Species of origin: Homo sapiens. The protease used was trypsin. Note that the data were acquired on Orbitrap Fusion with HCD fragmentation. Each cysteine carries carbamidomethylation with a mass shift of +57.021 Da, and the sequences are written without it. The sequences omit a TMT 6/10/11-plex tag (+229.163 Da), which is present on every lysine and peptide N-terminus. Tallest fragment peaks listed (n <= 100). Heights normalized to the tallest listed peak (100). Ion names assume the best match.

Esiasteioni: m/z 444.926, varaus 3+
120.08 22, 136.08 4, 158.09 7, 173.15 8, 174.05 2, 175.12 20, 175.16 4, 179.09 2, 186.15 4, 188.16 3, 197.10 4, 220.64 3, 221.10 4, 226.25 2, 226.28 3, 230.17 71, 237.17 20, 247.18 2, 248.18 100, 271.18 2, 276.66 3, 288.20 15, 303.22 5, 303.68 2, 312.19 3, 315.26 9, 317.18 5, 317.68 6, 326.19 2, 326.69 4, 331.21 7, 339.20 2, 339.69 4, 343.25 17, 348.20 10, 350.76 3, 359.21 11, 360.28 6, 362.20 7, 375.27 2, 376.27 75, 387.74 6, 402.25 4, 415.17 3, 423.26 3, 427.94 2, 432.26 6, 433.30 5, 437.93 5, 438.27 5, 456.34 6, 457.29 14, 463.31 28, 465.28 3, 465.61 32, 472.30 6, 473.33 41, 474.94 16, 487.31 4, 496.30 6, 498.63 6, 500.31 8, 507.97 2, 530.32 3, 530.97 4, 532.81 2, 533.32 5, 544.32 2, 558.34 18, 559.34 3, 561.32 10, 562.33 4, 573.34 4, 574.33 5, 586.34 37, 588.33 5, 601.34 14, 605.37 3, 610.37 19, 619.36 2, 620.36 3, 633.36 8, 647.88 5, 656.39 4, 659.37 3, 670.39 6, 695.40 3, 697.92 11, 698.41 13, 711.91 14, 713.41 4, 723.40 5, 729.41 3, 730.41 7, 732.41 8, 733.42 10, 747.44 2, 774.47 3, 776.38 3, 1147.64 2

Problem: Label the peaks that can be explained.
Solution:
  376.27 y1 +K
  463.31 y2 +S
  610.37 y3 +F
  747.44 y4 +H
  343.25 b1 +L
  457.29 b2 +N
  586.34 b3 +E
  723.40 b4 +H
  362.20 b4 2+
  730.41 y4-NH3
  315.26 a1
  558.34 a3
  695.40 a4
  120.08 Imm-F
  230.17 whole tag

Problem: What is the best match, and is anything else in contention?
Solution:
#1 LNEHFSK: secure, 98%

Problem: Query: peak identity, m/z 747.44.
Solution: The ion at m/z 747.44 is y4, corresponding to the last 4 residues (HFSK), charge 1+.

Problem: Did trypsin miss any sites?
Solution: It has none.

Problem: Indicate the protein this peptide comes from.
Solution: RNA-binding protein 27 (RBM27, Q9P2N5), residues 617 to 623.